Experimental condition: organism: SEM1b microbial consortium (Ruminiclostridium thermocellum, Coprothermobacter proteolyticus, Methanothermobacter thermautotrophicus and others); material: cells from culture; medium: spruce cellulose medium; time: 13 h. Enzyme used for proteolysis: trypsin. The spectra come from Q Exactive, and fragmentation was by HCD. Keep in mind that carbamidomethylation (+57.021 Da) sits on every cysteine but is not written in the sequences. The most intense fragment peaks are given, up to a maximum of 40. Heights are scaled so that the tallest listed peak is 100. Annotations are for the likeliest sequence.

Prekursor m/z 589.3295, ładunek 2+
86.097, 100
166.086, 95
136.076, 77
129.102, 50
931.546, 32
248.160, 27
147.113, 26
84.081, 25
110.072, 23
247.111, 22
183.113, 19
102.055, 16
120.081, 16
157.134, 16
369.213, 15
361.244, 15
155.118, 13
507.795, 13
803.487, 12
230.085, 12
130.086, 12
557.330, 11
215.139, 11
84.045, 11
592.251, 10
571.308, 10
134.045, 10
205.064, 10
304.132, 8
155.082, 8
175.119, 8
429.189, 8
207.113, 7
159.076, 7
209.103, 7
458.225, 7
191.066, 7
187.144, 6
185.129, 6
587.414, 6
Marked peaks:
imm(L/I) 86.097
y1-H2O 129.102
y9 931.546
y2 248.160
y1 147.113
imm(K-NH3) 84.081
b2 247.111
b2-CH4SO 183.113
y3 361.244
y7 803.487
y1-NH3 130.086
precursor-CH4SO²⁺ 557.330
b3 304.132
y5 587.414
Best candidate: VM[Oxidation]GATDLLITK - near certain, 99%
PTMs: oxidation on M2
Formula: C51H92N12O17S
Monoisotopic mass: 1176.6424 Da
Error: +1.7 ppm
Explained intensity: 46%
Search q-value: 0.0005
Protein: Maltose/maltodextrin transport system permease protein (COPRO5265_0070, B5Y6P5)
Protein positions: 254-264